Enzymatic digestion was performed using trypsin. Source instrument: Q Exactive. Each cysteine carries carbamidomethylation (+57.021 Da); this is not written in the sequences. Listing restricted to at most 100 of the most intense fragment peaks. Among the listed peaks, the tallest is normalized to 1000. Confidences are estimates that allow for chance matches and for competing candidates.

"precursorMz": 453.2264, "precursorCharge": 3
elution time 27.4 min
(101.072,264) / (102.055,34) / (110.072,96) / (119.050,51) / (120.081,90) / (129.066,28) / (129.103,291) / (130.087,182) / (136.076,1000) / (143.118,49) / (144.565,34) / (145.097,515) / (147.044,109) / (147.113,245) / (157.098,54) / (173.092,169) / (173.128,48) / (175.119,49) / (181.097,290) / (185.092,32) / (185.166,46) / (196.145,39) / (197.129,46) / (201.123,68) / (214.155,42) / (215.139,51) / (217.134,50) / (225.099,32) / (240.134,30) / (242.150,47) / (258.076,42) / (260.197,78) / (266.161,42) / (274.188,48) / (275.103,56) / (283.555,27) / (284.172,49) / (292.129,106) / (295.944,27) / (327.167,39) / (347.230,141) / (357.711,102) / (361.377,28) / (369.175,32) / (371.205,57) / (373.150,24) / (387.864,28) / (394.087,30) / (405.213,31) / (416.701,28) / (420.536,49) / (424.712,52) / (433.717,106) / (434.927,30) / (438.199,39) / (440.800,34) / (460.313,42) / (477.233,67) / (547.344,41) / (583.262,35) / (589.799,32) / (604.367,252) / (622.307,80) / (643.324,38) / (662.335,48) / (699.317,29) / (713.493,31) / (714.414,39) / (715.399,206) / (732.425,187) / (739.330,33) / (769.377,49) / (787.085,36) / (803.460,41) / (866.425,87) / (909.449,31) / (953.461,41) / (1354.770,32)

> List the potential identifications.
{"YQLSPFNHSHK": 0.99}

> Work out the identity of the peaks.
147.113: y1
284.172: y2
371.205: y3
622.307: y5
769.377: y6
866.425: y7
433.717: y7++
953.461: y8
477.233: y8++
292.129: b2
405.213: b3
129.103: y1-H2O
130.087: y1-NH3
266.161: y2-H2O
424.712: y7-H2O++
275.103: b2-NH3
583.262: int(PFNHS)
101.072: Q immonium
110.072: H immonium
120.081: F immonium
136.076: Y immonium

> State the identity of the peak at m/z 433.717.
Peak m/z 433.717 -> y7++: the last 7 residues (PFNHSHK), charge 2+.

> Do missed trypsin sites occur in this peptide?
None present.